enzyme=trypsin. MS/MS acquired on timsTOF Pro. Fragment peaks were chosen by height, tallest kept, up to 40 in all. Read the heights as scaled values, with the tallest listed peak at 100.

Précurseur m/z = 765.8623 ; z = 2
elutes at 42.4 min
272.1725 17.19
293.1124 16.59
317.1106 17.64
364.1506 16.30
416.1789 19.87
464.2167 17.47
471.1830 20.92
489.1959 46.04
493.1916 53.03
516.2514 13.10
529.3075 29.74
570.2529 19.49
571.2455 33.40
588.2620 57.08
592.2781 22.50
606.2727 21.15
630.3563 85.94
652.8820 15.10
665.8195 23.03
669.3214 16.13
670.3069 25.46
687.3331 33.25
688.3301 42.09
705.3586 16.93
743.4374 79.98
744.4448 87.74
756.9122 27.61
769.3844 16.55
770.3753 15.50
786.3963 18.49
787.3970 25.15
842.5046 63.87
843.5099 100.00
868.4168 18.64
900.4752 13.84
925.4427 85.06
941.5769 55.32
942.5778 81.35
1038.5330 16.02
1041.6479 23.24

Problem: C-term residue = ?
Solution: Lysine, i.e. K.

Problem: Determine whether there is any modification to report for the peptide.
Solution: None.

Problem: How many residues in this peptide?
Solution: Residues: 13.

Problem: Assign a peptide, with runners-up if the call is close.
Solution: AEYEIGYIQMEGK
Est. probability: 0.99

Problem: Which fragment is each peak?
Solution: 364.1506 -> b3, 464.2167 -> y4, 493.1916 -> b4, 588.2620 -> b5-H2O, 592.2781 -> y5, 606.2727 -> b5, 665.8195 -> y11 2+, 688.3301 -> y6-NH3, 705.3586 -> y6, 868.4168 -> y7, 925.4427 -> y8, 1038.5330 -> y9
Probable second peptide in the scan: TANSDVVVITSGIPR (2+), giving 272.1725 -> y2, 489.1959 -> b5, 529.3075 -> y5, 630.3563 -> y6, 687.3331 -> b7, 743.4374 -> y7, 786.3963 -> b8, 842.5046 -> y8, 941.5769 -> y9